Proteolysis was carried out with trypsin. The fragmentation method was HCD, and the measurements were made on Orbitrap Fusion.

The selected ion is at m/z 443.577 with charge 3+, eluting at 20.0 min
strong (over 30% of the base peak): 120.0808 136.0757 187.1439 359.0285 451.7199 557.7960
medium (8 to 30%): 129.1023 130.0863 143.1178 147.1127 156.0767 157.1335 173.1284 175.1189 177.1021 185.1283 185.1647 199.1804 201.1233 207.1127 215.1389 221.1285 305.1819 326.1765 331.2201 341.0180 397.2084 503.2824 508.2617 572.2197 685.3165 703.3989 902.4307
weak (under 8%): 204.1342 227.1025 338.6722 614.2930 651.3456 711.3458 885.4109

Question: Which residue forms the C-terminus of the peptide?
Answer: Arginine, symbol R.

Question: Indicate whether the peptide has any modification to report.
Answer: No reportable modification.

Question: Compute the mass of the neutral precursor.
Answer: 1327.709 Da, found by subtracting 1.00728 from the m/z and multiplying the difference by 3.

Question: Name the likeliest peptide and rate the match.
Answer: TIVLPETEDRR
Match probability: 99%

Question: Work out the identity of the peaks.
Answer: [(175.1189, "y1"), (331.2201, "y2"), (338.6722, "y5²⁺"), (902.4307, "y7"), (451.7199, "y7²⁺"), (508.2617, "y8²⁺"), (557.7960, "y9²⁺"), (215.1389, "b2"), (885.4109, "y7-NH3"), (187.1439, "a2"), (572.2197, "internal PETED")]

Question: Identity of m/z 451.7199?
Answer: m/z 451.7199: y7²⁺, the last 7 residues (PETEDRR), charge 2+.

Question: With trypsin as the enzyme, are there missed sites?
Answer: 1, C-terminal to R10.

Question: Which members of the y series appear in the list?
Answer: y1, y2, y5, y7, y8 and y9.